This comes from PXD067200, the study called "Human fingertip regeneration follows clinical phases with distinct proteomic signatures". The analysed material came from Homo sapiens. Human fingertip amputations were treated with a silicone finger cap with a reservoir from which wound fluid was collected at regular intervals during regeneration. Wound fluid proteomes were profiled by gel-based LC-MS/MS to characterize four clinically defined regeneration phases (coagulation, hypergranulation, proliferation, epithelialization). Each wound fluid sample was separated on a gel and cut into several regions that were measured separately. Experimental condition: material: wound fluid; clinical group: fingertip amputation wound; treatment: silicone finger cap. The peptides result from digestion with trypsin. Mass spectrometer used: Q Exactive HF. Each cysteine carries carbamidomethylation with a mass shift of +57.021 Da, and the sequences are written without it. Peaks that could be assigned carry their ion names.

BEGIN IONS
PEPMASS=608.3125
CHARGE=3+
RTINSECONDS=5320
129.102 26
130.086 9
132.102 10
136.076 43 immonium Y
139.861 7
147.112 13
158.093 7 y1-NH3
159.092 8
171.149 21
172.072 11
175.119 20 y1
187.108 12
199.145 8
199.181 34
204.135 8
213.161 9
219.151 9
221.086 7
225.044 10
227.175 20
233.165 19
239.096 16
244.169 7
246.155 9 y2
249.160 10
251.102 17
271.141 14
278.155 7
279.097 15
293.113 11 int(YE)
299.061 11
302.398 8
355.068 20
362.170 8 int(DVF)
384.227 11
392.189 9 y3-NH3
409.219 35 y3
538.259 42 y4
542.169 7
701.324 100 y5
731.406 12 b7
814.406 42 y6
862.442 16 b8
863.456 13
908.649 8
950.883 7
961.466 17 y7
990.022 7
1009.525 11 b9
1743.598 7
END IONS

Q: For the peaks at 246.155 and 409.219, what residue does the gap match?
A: Gap of 163.064 observed, consistent with residue mass 163.063 for tyrosine (Y).

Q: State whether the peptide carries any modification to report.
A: No.

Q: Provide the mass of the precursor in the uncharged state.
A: Mass (neutral) 1821.916 Da, computed as (m/z − 1.00728) × 3.

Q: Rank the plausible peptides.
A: AKDVFLGMFLYEYAR, probability 98%

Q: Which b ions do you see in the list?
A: b7, b8 and b9.

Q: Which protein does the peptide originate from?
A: Albumin (ALB, P02768), residues 346 to 360.

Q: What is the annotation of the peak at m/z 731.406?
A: m/z 731.406 is assigned as b7, that is, the first 7 residues (AKDVFLG), charge 1+.

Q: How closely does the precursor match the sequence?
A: The calculated m/z is 608.3114, so the error is +1.8 ppm.